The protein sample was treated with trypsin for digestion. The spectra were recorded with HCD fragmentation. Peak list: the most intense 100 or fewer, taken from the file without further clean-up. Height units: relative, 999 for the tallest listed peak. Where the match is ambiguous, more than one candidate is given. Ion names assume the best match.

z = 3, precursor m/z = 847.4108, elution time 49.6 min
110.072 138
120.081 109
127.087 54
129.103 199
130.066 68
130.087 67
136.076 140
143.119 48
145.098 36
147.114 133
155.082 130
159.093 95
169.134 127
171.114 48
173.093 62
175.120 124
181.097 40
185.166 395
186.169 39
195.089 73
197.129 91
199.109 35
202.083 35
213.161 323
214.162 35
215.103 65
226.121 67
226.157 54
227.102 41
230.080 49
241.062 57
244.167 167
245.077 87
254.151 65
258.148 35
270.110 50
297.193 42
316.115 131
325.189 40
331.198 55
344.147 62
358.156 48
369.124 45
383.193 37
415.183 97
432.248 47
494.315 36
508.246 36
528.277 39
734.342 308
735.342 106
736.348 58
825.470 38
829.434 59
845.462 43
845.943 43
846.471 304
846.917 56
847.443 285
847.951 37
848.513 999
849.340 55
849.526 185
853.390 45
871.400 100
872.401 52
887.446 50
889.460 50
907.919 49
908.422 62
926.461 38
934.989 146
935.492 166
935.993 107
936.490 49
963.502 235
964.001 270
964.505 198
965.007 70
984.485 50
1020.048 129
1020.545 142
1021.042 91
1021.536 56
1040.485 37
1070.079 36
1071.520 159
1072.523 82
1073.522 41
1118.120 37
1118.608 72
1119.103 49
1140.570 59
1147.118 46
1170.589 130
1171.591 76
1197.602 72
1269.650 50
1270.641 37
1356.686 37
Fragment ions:
147.114: y1 +K
508.246: y4 +TME
734.342: y6 +PE
871.400: y7 +H
984.485: y8 +L
1071.520: y9 +S
1170.589: y10 +V
1269.650: y11 +V
1356.686: y12 +S
907.919: y16²⁺
213.161: b2 +LV
129.103: y1-H2O
130.087: y1-NH3
258.148: y2-H2O
853.390: y7-H2O
185.166: a2
316.115: DEA internal
344.147: VDE internal
415.183: VDEA internal
110.072: immonium H
186.169: a2 13C
214.162: b2 13C
735.342: y6 13C
736.348: y6 13C2
872.401: y7 13C
908.422: y16²⁺ 13C
1072.523: y9 13C
1073.522: y9 13C2
1171.591: y10 13C
Top hit: LVVDEAVNDDNSVVSLHPETMEK [99%]
Theoretical neutral mass: 2539.2112 Da
Mass error: -0.2 ppm
Intensity explained: 31%